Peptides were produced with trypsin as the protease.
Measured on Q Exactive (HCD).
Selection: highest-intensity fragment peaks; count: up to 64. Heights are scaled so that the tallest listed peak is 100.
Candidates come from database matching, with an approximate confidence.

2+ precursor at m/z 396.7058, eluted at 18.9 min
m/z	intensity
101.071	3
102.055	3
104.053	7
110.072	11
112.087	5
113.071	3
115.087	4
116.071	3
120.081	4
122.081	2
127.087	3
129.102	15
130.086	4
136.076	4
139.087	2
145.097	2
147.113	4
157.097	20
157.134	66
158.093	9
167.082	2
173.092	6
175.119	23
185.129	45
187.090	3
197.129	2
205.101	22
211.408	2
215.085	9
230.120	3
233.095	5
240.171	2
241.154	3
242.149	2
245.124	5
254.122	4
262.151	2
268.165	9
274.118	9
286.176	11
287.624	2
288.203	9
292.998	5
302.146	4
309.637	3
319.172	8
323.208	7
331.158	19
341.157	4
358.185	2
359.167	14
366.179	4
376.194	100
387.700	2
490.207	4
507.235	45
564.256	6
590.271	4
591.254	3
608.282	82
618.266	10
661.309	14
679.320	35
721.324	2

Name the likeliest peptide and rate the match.
1. LATMGGSR - 0.99

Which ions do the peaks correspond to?
104.053 immonium M; 112.087 immonium R-NH3; 145.097 AT-CO internal; 157.134 a2; 158.093 y1-NH3; 173.092 AT internal; 175.119 y1; 185.129 b2; 205.101 TM-CO internal; 215.085 TM-H2O internal; 233.095 TM internal; 245.124 y2-NH3; 254.122 y5 2+; 262.151 y2; 268.165 b3-H2O; 286.176 b3; 302.146 y3-NH3; 319.172 y3; 331.158 y7-H2O 2+; 358.185 y4-H2O; 359.167 y4-NH3; 376.194 y4; 387.700 parent-H2O 2+; 490.207 y5-NH3; 507.235 y5; 590.271 y6-H2O; 591.254 y6-NH3; 608.282 y6; 661.309 y7-H2O; 679.320 y7

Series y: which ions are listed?
y1, y2, y3, y4, y5, y6 and y7.

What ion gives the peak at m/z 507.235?
What appears at m/z 507.235 is y5, namely the last 5 residues (MGGSR), charge 1+.

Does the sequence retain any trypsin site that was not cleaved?
No site was missed.